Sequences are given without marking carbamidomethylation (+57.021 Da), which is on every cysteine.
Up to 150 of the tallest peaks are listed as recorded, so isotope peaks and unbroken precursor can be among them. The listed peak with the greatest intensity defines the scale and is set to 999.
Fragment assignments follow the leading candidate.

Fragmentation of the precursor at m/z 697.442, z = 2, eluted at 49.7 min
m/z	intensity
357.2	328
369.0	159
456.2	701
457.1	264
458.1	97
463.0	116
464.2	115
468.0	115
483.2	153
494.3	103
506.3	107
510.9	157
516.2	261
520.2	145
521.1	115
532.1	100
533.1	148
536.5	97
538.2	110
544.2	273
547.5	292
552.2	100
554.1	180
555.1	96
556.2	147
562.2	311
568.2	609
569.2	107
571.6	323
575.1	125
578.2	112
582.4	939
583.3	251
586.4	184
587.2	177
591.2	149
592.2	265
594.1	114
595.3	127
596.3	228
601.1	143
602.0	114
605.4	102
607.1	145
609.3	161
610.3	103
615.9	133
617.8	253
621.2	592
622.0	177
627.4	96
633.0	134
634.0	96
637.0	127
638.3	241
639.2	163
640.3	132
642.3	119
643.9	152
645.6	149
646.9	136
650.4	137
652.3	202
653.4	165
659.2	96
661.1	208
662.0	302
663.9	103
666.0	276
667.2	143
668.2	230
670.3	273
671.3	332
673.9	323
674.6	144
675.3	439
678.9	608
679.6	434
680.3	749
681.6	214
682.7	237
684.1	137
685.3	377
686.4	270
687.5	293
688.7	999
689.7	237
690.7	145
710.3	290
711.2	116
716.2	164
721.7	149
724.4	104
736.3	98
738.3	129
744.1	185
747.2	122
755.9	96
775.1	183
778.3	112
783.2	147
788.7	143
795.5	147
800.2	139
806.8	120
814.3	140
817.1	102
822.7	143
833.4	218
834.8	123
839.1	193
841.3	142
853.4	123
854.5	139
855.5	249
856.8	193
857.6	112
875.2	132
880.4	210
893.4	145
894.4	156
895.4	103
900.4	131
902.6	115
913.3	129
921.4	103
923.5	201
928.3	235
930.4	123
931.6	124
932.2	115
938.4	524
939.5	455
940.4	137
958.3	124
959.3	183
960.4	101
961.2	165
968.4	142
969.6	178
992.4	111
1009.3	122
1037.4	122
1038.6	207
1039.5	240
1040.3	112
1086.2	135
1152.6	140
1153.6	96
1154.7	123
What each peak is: 357.2 -> y3; 456.2 -> y4; 968.4 -> y9; 1039.5 -> y10; 1152.6 -> y11; 483.2 -> b5; 710.3 -> b7; 938.4 -> b9; 688.7 -> p-H2O^2; 457.1 -> y4+i; 711.2 -> b7+i; 1040.3 -> y10+i; 1153.6 -> y11+i
Top hit: KLIAGQVLDVPLK
How sure: 99%
Modified residues: none | Formula: C65H116N16O17 | Monoisotopic mass: 1392.8704 Da

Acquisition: Digestion protease: trypsin. The technique used to fragment the peptides was CID. Fragment m/z values are accurate only to about 0.5.